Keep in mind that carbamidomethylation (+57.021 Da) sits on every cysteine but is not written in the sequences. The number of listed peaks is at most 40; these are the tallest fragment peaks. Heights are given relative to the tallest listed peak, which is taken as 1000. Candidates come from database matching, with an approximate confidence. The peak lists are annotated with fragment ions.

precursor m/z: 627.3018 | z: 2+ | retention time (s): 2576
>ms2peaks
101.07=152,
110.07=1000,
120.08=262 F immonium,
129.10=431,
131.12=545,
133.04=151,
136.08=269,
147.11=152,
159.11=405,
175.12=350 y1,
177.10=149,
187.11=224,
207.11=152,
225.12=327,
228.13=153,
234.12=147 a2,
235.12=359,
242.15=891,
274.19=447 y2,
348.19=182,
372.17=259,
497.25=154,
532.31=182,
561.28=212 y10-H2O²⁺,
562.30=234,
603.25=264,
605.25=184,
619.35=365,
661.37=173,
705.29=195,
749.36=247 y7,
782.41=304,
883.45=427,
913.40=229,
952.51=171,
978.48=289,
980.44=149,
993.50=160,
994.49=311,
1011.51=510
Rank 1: NFDKATGMDVR
Est. probability: 90%
Modified residues: none | Intensity explained: 14% | Bond coverage: 3 of 10 | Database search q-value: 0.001 | Taxon: Mus musculus | Precursor neutral mass: 1252.589 Da

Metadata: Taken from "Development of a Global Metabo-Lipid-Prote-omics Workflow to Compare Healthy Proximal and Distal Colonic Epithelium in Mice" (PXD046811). Organism of origin: Mus musculus. Sample details: genotype: wild type; health: healthy. Proteins were cut into peptides with trypsin. Spectra from Q Exactive HF-X, fragmentation method HCD.